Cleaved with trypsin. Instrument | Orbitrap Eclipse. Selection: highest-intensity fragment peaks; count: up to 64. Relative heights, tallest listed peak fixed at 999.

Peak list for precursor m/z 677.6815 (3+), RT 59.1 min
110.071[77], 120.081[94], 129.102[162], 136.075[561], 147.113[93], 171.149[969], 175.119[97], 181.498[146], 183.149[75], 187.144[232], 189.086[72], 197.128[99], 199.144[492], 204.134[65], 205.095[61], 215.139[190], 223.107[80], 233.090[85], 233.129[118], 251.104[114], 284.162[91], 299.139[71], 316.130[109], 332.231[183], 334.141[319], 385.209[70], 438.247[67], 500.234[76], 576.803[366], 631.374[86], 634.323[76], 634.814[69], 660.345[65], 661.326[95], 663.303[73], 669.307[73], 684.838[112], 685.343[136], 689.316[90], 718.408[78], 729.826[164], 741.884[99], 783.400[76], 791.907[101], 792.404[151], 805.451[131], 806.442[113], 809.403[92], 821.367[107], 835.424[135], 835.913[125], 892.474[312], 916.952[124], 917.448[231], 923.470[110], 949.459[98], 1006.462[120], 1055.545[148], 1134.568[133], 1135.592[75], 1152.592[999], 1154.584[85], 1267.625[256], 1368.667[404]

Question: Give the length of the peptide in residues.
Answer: Length: 19 residues.

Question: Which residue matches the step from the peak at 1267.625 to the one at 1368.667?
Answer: The observed gap, 101.042, agrees with the residue mass of threonine (T), 101.048.

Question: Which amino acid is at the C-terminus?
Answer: Lysine, i.e. K.

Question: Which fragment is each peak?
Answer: 147.113 y1+ +K; 204.134 y2+ +G; 332.231 y3+ +K; 631.374 y6+ +LAD; 718.408 y7+ +S; 805.451 y8+ +S; 892.474 y9+ +S; 1055.545 y10+ +Y; 1152.592 y11+ +P; 576.803 y11++; 1267.625 y12+ +D; 634.323 y12++; 1368.667 y13+ +T; 684.838 y13++; 791.907 y15++ +TI; 835.424 y16++ +S; 916.952 y17++ +Y; 199.144 b2+ +VV; 129.102 y1-H2O+; 1134.568 y11-H2O+; 783.400 y15-NH3++; 171.149 a2+; 187.144 internal TI-CO; 189.086 internal ST; 197.128 internal TI-H2O; 215.139 internal TI; 223.107 internal YS-CO; 251.104 internal YS; 136.075 immonium Y; 685.343 y13++ iso1; 792.404 y15++ iso1; 917.448 y17++ iso1

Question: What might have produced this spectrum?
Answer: VVYSTITDPYSSSLADKGK (secure)

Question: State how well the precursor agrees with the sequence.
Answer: Error +0.9 ppm vs. calculated m/z 677.6809.

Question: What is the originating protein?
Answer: Transmembrane protein (TGME49_233220, S8F2E2), residues 964 to 982.

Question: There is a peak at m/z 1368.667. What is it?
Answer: You are looking at y13+ at m/z 1368.667, which corresponds to the last 13 residues (TDPYSSSLADKGK), charge 1+.

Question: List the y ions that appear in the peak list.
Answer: y1, y2, y3, y6, y7, y8, y9, y10, y11, y12, y13, y15, y16 and y17.